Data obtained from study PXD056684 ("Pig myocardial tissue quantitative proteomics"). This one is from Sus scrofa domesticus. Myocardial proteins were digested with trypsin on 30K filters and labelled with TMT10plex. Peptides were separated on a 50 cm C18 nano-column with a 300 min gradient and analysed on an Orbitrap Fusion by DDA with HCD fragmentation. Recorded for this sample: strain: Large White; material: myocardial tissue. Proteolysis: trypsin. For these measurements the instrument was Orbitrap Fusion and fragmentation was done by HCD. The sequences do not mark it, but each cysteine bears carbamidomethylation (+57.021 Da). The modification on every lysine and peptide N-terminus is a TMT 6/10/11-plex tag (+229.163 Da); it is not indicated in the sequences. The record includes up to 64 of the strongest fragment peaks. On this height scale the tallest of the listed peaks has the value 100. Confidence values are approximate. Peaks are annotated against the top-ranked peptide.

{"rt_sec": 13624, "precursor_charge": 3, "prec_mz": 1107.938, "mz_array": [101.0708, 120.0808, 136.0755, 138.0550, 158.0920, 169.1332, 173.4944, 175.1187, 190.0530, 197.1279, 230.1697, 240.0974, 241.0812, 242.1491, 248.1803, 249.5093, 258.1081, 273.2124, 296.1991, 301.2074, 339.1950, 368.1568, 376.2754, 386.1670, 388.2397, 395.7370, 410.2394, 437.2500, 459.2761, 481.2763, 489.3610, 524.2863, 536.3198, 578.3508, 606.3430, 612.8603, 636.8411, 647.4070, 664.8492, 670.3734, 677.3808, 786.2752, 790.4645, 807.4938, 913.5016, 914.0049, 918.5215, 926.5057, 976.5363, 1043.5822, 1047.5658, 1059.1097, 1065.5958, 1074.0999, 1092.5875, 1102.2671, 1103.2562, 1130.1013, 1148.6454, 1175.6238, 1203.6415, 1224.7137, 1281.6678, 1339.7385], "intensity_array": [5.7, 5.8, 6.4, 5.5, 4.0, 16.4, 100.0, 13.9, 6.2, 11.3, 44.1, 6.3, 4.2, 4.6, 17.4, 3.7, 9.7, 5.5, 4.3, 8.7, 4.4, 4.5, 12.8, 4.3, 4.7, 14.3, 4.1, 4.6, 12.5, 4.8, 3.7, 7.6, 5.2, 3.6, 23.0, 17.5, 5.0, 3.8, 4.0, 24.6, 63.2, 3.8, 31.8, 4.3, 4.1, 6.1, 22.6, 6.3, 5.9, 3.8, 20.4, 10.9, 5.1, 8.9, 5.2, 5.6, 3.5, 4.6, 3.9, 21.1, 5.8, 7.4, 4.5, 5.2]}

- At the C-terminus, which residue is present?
  Arginine, R.

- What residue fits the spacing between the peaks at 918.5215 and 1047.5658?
  A gap of 129.0443 fits glutamate (E), residue mass 129.0426.

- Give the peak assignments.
  175.1187 y1; 437.2500 y3; 536.3198 y4; 1224.7137 y8; 612.8603 y8^2+; 1339.7385 y9; 670.3734 y9^2+; 926.5057 y14^2+; 1074.0999 y17^2+; 301.2074 b1; 388.2397 b2; 459.2761 b3; 606.3430 b4; 677.3808 b5; 790.4645 b6; 918.5215 b7; 1047.5658 b8; 1175.6238 b9; 158.0920 y1-NH3; 273.2124 a1; 578.3508 a4; 1102.2671 prec-NH3^3+; 169.1332 int. PV-CO; 197.1279 int. PV; 240.0974 int. QE-H2O; 242.1491 int. LQ; 258.1081 int. QE; 296.1991 int. PVV; 368.1568 int. QEQ-H2O; 386.1670 int. QEQ; 410.2394 int. PVVN; 481.2763 int. PVVNA; 101.0708 immonium Q; 120.0808 immonium F; 136.0755 immonium Y; 230.1697 whole tag

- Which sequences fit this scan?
    ASAFALQEQPVVNAVIDDTTKEVVYR	high, 99%

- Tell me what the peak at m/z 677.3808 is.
  Assignment for m/z 677.3808: b5, i.e. the first 5 residues (ASAFA), charge 1+.

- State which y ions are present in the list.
  y1, y3, y4, y8, y9, y14 and y17.

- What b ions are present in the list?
  b1, b2, b3, b4, b5, b6, b7, b8 and b9.

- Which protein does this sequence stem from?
  Dihydrolipoyllysine-residue succinyltransferase component of 2-oxoglutarate dehydrogenase complex, mitochondrial (DLST, Q9N0F1), residues 289 to 314; it is shared, with other genes numbering 12.